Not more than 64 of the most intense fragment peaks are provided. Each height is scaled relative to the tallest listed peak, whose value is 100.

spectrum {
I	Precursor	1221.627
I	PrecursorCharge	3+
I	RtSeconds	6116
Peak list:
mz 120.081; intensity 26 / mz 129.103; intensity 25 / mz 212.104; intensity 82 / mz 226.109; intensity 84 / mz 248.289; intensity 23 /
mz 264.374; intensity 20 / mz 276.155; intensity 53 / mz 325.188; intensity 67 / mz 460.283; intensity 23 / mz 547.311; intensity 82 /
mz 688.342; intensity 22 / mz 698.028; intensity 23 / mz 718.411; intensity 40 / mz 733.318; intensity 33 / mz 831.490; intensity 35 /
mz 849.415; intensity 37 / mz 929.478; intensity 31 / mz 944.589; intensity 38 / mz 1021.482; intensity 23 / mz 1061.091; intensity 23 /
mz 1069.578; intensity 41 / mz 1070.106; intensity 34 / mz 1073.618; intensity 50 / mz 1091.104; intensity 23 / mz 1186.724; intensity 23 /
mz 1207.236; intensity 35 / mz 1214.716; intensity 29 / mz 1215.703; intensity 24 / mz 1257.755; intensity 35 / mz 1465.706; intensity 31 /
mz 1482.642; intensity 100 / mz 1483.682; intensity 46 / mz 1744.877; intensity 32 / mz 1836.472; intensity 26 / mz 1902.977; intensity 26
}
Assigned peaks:
276.155 y2 +EK
460.283 y4 +AI
547.311 y5 +S
718.411 y6 +K(+43.01)
831.490 y7 +L
944.589 y8 +L
1073.618 y9 +E
1186.724 y10 +L
1257.755 y11 +A
1091.104 y19++
849.415 b8
1021.482 b10 +GD
1482.642 b15
129.103 y1-H2O
733.318 b7-NH3
212.104 PN internal
325.188 PNI internal
120.081 immonium F
Candidates:
* YGKDATNVGDEGGFAPNILENNEALELLK(+43.01)SAIEK (confidence 40%)
* anything else (confidence 60%)
Observed mass: 3661.859 Da

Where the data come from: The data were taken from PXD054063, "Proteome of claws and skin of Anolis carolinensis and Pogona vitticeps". The study covers Anolis carolinensis and Pogona vitticeps. Tissue lysed in urea/thiourea/CHAPSO/DTT at 70 °C, homogenized, reduced, alkylated, SP3 bead cleanup, trypsin/LysC digestion, SPE; nano-LC Ultimate 3000 with Orbitrap Exploris 480 and FAIMS. Sample conditions: material: back skin. The proteins were cleaved with trypsin. For these measurements the instrument was Orbitrap Exploris 480 and fragmentation was done by HCD.